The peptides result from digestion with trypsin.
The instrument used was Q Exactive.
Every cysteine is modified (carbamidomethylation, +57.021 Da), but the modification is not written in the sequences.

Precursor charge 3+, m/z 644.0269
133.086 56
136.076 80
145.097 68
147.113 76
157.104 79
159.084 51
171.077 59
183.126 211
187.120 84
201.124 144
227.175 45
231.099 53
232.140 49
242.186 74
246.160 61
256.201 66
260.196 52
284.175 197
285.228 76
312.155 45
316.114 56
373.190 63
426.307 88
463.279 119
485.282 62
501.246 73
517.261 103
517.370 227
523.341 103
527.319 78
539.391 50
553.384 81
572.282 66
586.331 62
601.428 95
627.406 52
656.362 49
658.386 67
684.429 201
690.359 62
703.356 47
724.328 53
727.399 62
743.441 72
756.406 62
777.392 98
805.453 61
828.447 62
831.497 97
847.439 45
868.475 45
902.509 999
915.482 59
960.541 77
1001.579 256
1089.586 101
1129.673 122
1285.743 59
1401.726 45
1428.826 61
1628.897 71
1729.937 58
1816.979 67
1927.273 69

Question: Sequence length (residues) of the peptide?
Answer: Length: 18 residues.

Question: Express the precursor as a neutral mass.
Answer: With 1.00728 as the proton mass, (m/z − 1.00728) × 3 = 1929.059 Da.

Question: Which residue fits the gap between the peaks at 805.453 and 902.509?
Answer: The match is proline (P): gap 97.056, residue mass 97.053.

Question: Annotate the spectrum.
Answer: 147.113 = y1, 201.124 = b2, 242.186 = y2-H2O, 260.196 = y2, 316.114 = EAD internal, 501.246 = PFQQ internal, 572.282 = PFQQA internal, 658.386 = y6, 805.453 = y7, 902.509 = y8, 1001.579 = y9, 1129.673 = y10, 1428.826 = y13, 1628.897 = y15, 1729.937 = y16, 1816.979 = y17

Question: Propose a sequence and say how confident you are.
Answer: {"LSTAEADLKVPFQQAALK": "near certain"}

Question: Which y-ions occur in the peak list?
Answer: y1, y2, y6, y7, y8, y9, y10, y13, y15, y16 and y17.

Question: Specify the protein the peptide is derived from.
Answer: Gamma-tubulin complex component (LOC112291931, A0A2K1JIM5, Physcomitrium patens), residues 429 to 446.

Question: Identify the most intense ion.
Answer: The ion at m/z 902.509 is y8, corresponding to the last 8 residues (PFQQAALK), charge 1+.